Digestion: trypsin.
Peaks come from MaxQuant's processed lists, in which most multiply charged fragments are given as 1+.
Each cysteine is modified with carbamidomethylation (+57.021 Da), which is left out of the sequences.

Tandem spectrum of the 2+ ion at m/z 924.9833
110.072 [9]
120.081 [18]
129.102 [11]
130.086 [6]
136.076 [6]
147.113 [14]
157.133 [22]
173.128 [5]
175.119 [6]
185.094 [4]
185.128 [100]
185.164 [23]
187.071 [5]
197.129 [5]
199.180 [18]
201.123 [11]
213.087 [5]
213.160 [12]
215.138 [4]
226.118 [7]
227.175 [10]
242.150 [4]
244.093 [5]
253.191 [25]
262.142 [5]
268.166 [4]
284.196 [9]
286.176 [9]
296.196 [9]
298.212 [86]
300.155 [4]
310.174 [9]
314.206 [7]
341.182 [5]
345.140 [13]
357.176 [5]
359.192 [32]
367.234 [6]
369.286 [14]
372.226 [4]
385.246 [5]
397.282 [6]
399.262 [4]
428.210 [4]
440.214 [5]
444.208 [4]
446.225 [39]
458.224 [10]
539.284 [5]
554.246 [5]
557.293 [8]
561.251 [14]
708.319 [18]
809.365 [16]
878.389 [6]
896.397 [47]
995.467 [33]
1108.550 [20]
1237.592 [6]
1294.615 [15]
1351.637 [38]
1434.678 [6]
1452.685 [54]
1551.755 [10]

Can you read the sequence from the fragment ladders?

Precursor: m/z 924.9833; charge: 2+; neutral mass: 1847.952 Da.

y ions in order from the C-terminus, measured from water plus a proton (19.018):
y1 147.113: +128.095 = K
y2 262.142: +115.029 = D
y3 359.192: +97.050 = P
y4 446.225: +87.033 = S
y5 561.251: +115.026 = D
y6 708.319: +147.068 = F
y7 809.365: +101.046 = T
y8 896.397: +87.032 = S
y9 995.467: +99.070 = V
y10 1108.550: +113.083 = L/I
y11 1237.592: +129.042 = E
y12 1294.615: +57.023 = G
y13 1351.637: +57.022 = G
y14 1452.685: +101.048 = T
y15 1551.755: +99.070 = V
From the last y ion to the intact peptide (MH+): 297.20 = an unread stretch

With a proton (1.007) as the starting point, the b ladder from the N-terminus reads:
b2 185.128: +184.121 = a gap that may be A + L/I (this step gives no order)
b3 298.212: +113.084 = L/I
b4 397.282: +99.070 = V

Sequence with mass gaps: [184.121 Da]LVTGGELVSTFDSPDK. L = Leu or Ile.

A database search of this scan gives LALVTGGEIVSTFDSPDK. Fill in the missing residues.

184.121: LA, 184.121 by calculation
Peptide mass: 1847.952 Da (calculated).

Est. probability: 99%
Peak assignments:
| m/z | ion |
|---|---|
| 147.113 | y1 |
| 262.142 | y2 |
| 359.192 | y3 |
| 446.225 | y4 |
| 561.251 | y5 |
| 708.319 | y6 |
| 809.365 | y7 |
| 896.397 | y8 |
| 995.467 | y9 |
| 1108.550 | y10 |
| 1237.592 | y11 |
| 1294.615 | y12 |
| 1351.637 | y13 |
| 1452.685 | y14 |
| 1551.755 | y15 |
| 185.128 | b2 |
| 298.212 | b3 |
| 397.282 | b4 |
| 129.102 | y1-H2O |
| 130.086 | y1-NH3 |
| 341.182 | y3-H2O |
| 428.210 | y4-H2O |
| 878.389 | y8-H2O |
| 1434.678 | y14-H2O |
| 157.133 | a2 |
| 369.286 | a4 |
| 173.128 | internal VT-CO |
| 185.094 | internal SP |
| 185.164 | internal LV-CO |
| 187.071 | internal GE |
| 201.123 | internal VT |
| 213.087 | internal PD |
| 213.160 | internal LV |
| 244.093 | internal GGE |
| 284.196 | internal ALV |
| 296.196 | internal LVT-H2O |
| 300.155 | internal GEI |
| 314.206 | internal LVT |
| 345.140 | internal TGGE |
| 357.176 | internal GGEI |
| 385.246 | internal ALVT |
| 120.081 | Imm-F |